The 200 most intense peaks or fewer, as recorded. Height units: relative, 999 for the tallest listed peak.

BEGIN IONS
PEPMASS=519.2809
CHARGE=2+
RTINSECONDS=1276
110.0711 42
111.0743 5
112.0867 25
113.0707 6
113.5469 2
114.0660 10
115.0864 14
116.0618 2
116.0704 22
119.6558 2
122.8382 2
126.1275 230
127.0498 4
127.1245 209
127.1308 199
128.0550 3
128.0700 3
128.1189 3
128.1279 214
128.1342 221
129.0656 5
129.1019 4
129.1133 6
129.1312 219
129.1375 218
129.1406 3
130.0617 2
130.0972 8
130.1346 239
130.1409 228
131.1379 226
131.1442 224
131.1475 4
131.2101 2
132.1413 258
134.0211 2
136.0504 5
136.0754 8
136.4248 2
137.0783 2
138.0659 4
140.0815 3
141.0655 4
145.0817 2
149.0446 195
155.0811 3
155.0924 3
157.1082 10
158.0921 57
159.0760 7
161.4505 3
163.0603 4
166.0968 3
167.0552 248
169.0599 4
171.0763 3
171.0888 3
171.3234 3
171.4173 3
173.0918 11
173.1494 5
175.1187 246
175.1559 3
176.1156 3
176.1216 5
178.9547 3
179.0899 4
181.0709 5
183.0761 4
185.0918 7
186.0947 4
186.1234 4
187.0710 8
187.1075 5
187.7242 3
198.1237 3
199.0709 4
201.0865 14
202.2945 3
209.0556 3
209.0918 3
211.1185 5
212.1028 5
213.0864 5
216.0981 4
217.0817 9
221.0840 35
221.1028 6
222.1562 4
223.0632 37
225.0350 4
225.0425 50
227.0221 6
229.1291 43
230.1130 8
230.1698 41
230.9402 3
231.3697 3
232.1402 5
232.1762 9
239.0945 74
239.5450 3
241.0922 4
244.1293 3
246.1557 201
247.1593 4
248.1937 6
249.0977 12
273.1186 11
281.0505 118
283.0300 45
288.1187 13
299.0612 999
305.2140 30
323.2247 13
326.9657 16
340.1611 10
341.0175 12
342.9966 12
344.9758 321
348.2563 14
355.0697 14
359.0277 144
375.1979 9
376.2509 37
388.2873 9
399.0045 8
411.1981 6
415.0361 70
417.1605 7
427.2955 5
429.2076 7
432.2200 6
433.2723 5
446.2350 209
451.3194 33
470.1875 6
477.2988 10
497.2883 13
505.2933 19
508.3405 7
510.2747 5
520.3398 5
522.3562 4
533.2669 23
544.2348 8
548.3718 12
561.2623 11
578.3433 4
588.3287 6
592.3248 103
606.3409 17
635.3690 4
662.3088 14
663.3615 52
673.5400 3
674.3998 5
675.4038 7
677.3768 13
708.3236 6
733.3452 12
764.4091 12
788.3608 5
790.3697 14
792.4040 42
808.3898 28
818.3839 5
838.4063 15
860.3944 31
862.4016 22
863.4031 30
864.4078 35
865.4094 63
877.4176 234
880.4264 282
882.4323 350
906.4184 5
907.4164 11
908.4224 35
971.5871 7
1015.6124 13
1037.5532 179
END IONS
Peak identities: 132.14 -> tag reporter | 175.12 -> y1 | 130.13 -> tag reporter | 126.13 -> tag reporter | 130.14 -> tag reporter | 131.14 -> tag reporter | 131.14 -> tag reporter | 128.13 -> tag reporter | 129.13 -> tag reporter | 129.14 -> tag reporter | 128.13 -> tag reporter | 127.12 -> tag reporter | 446.24 -> y4 | 246.16 -> y2 | 127.13 -> tag reporter | 1037.55 -> precursor | 592.32 -> b3 | 158.09 -> y1-17 | 663.36 -> b4 | 229.13 -> y2-17 | 792.40 -> b5 | 376.25 -> b1 | 305.21 -> cleaved tag | 112.09 -> imm. R-17 | 662.31 -> y6 | 348.26 -> a1 | 288.12 -> TDA internal | 764.41 -> a5 | 561.26 -> y5 | 477.30 -> b2 | 157.11 -> y1-18 | 375.20 -> y3 | 544.23 -> y5-17 | 429.21 -> y4-17 | 417.16 -> TDAE internal | 129.11 -> imm. R | 510.27 -> precursor-18(2+) | 176.12 -> y1 13C | 131.15 -> tag reporter | 247.16 -> y2 13C | 635.37 -> a4 | 129.14 -> tag reporter
Leading candidate: [TMTpro]-ATDAEAR
Confidence in the match: 0.99
Mods: a TMTpro tag on the N-terminus | Formula: C36[13C]7H73N11[15N]2O16 | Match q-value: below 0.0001

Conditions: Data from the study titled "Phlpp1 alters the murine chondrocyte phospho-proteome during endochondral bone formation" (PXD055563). The analysed material came from Mus musculus. Recorded for this sample: material: chondrocytes; extract: total protein (unenriched); fraction: 09. Digestion was done with trypsin. Spectrometer: Orbitrap Fusion Lumos.